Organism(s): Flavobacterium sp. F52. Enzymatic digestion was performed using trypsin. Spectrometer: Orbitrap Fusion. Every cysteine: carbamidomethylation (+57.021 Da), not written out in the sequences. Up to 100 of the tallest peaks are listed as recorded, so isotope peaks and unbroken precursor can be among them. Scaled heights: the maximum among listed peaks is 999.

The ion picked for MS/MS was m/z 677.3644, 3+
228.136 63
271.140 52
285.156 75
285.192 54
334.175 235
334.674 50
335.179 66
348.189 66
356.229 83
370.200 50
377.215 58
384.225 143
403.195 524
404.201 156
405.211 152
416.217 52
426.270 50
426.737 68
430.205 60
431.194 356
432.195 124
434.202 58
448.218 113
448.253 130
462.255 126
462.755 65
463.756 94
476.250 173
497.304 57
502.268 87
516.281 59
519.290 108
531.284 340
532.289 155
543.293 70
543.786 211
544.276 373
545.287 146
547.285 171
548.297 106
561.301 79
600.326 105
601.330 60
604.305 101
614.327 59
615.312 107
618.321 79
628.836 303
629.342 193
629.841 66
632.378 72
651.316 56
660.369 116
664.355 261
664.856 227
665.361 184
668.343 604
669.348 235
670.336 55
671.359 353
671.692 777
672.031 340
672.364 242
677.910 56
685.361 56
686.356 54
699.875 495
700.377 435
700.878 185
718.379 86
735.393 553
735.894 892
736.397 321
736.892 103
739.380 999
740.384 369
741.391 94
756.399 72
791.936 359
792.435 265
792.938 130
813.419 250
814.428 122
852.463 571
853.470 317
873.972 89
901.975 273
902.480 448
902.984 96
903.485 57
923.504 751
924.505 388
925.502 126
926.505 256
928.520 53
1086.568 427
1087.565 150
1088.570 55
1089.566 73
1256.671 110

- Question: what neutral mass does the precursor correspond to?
  It is 2029.071 Da, since (m/z − 1.00728) × 3 gives that value.

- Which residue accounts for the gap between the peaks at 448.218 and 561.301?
  Peak-to-peak difference 113.083; matches leucine or isoleucine (L/I), residue mass 113.084.

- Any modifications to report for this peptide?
  Modifications to report: none.

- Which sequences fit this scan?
  QVGYLAAAGLYALAHNIER
Assignment confidence: near certain

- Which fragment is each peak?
  531.284 y4+; 668.343 y5+; 739.380 y6+; 370.200 y6++; 852.463 y7+; 426.737 y7++; 923.504 y8+; 462.255 y8++; 1086.568 y9+; 543.786 y9++; 600.326 y10++; 1256.671 y11+; 628.836 y11++; 664.355 y12++; 699.875 y13++; 735.393 y14++; 791.936 y15++; 901.975 y17++; 228.136 b2+; 285.156 b3+; 448.218 b4+; 561.301 b5+; 651.316 y5-NH3+; 430.205 b4-H2O+; 431.194 b4-NH3+; 543.293 b5-H2O+; 544.276 b5-NH3+; 614.327 b6-H2O+; 615.312 b6-NH3+; 685.361 b7-H2O+; 686.356 b7-NH3+; 756.399 b8-H2O+; 813.419 b9-H2O+; 926.505 b10-H2O+; 1089.566 b11-H2O+; 671.359 prec-H2O+++; 671.692 prec-NH3+++; 271.140 int(AAAG); 334.175 int(GYL); 348.189 int(YLA); 405.211 int(GYLA); 335.179 int(GYL) M+1; 432.195 b4-NH3+ M+1; 462.755 y8++ M+1; 532.289 y4+ M+1; 629.342 y11++ M+1; 629.841 y11++ M+2; 664.856 y12++ M+1; 665.361 y12++ M+2; 669.348 y5+ M+1; 672.031 prec-NH3+++ M+1; 672.364 prec-NH3+++ M+2; 700.377 y13++ M+1; 700.878 y13++ M+2; 735.894 y14++ M+1; 736.397 y14++ M+2; 740.384 y6+ M+1; 741.391 y6+ M+2; 792.435 y15++ M+1; 792.938 y15++ M+2; 814.428 b9-H2O+ M+1; 853.470 y7+ M+1; 902.480 y17++ M+1; 902.984 y17++ M+2; 903.485 y17++ M+3; 924.505 y8+ M+1; 925.502 y8+ M+2; 1087.565 y9+ M+1; 1088.570 y9+ M+2

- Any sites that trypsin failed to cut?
  Zero.

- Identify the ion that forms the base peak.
  The peak at m/z 739.380 is y6+: the last 6 residues (AHNIER), charge 1+.

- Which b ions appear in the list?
  b2, b3, b4 and b5.

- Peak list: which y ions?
  y4, y5, y6, y7, y8, y9, y10, y11, y12, y13, y14, y15 and y17.